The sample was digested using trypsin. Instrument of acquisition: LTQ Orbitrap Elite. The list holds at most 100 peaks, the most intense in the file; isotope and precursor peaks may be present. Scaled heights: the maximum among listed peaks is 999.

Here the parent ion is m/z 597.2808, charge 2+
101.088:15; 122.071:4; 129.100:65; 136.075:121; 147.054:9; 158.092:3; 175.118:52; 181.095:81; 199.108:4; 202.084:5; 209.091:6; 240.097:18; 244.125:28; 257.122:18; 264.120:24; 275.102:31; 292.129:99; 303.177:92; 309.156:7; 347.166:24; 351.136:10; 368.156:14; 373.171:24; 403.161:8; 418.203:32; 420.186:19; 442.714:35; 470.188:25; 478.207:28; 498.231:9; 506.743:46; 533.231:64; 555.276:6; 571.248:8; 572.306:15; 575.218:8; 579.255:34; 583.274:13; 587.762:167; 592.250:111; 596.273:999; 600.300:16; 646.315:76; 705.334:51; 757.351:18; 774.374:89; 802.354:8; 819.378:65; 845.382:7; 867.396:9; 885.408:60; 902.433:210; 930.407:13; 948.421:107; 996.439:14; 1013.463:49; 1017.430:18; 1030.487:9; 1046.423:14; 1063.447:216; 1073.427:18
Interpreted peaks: y1 at 175.118, y2 at 303.177, y3 at 418.203, y4 at 533.231, y5 at 646.315, y6 at 774.374, y7 at 902.433, y8 at 1030.487, b2 at 292.129, b3 at 420.186, y1-NH3 at 158.092, y6-NH3 at 757.351, y7-NH3 at 885.408, y7-H2O^2 at 442.714, y8-NH3 at 1013.463, y8-H2O^2 at 506.743, b2-NH3 at 275.102, b3-NH3 at 403.161, internal QQ at 257.122, imm(Y) at 136.075
Possible sequences:
1) YQQQLDDQR	very high
Monoisotopic mass: 1192.5473 Da | Intensity explained: 33% | Order not shown by the fragments: none
Another precursor seems to contribute: KDENINMGDR [z=2] - y3 at 347.166, b3 at 373.171, y4 at 478.207, y5 at 592.250, b5 at 600.300, y6 at 705.334, y7 at 819.378, b7 at 845.382, y8 at 948.421, b9 at 1017.430, y9 at 1063.447